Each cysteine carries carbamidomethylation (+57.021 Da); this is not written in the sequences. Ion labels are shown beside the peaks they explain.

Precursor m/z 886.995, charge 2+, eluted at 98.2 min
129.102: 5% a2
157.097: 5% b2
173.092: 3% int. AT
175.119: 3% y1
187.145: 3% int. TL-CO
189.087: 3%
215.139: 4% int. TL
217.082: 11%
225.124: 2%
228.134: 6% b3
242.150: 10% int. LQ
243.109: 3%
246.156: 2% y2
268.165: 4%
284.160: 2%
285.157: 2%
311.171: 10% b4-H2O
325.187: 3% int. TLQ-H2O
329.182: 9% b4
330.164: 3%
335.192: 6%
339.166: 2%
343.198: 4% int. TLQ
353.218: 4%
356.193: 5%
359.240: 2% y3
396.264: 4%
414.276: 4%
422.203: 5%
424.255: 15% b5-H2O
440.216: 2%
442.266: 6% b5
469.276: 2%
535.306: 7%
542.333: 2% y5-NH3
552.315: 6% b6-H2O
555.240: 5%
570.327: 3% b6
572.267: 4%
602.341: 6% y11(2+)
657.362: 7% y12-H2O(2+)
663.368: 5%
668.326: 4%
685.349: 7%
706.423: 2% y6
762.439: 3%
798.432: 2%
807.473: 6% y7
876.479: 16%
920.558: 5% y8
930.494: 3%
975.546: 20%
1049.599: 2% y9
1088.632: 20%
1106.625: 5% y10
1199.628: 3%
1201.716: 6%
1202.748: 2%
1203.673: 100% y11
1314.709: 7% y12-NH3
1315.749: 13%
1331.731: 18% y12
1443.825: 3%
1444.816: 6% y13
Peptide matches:
* GVATLQPGEITFTVLAR, probability 0.99
Elemental formula: C80H133N21O24 | Share of listed intensity explained: 59% | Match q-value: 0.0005 | Neutral mass: 1771.975 Da

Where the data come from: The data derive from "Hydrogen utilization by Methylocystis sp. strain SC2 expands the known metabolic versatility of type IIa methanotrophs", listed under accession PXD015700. The sample analysed here came from Methylocystis hydrogenophila. Sample details: strain: SC2; material: cells. The proteins had been digested by trypsin. Spectra from Q Exactive.